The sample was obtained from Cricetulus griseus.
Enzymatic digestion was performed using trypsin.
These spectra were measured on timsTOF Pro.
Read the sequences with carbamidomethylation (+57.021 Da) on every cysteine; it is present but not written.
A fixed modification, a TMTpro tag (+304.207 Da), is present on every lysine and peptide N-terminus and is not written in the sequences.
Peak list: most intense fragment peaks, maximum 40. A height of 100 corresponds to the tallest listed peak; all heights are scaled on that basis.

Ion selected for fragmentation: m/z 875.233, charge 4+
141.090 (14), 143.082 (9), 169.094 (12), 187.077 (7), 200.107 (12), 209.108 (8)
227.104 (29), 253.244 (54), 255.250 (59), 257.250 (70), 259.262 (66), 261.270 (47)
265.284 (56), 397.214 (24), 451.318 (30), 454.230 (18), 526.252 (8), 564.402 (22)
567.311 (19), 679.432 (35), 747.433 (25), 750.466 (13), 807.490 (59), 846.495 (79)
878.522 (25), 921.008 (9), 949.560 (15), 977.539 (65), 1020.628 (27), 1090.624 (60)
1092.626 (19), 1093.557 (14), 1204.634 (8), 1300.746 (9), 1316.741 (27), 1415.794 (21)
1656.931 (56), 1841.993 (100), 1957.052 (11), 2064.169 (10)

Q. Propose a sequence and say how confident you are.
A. TGQVGVMLPEVQLPEGELPAQAAAGADLK 99%

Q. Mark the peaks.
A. 1841.993 is y16; 846.495 is b6; 977.539 is b7; 1090.624 is b8; 807.490 is y5; 1656.931 is b13; 679.432 is y3; 451.318 is y1; 227.104 is PE internal; 747.433 is b5; 878.522 is y6; 564.402 is y2; 1415.794 is b11; 567.311 is PEVQL internal; 454.230 is PEVQ internal; 949.560 is y7; 750.466 is y4; 143.082 is AA internal; 1204.634 is y21 2+; 526.252 is PEGEL internal

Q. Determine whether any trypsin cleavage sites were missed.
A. No.